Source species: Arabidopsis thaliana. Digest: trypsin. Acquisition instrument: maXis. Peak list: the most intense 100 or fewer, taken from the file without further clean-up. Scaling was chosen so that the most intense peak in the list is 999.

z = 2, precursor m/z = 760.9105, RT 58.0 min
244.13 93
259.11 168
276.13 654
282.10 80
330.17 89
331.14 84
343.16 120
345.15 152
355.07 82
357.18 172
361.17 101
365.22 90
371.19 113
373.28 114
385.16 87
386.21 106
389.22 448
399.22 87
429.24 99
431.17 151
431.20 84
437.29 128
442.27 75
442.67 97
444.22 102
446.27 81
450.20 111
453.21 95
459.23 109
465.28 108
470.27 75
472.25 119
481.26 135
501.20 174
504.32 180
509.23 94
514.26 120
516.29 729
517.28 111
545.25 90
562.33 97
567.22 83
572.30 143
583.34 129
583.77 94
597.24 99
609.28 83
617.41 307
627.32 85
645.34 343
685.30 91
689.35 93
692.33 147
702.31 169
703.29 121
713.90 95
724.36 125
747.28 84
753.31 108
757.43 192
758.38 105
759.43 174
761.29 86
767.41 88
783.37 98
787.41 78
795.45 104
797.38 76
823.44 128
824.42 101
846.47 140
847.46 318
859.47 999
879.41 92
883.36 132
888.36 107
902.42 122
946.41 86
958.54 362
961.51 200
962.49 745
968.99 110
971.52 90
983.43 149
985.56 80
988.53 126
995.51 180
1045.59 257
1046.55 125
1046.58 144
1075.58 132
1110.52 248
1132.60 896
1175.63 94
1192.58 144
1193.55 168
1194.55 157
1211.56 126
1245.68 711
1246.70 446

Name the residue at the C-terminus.
The residue is arginine (R).

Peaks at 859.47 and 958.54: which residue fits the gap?
The gap is 99.07, which matches valine (V), residue mass 99.07.

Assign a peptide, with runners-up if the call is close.
FQLSSVTLEPMLR
Confidence: very high

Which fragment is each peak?
y4 (516.29) | y5 (645.34) | y7 (859.47) | y8 (958.54) | y10 (1132.60) | y11 (1245.68) | b2 (276.13) | b3 (389.22) | b2-NH3 (259.11)

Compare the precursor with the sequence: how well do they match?
Taking 760.9107 as the calculated m/z, the error equals -0.3 ppm.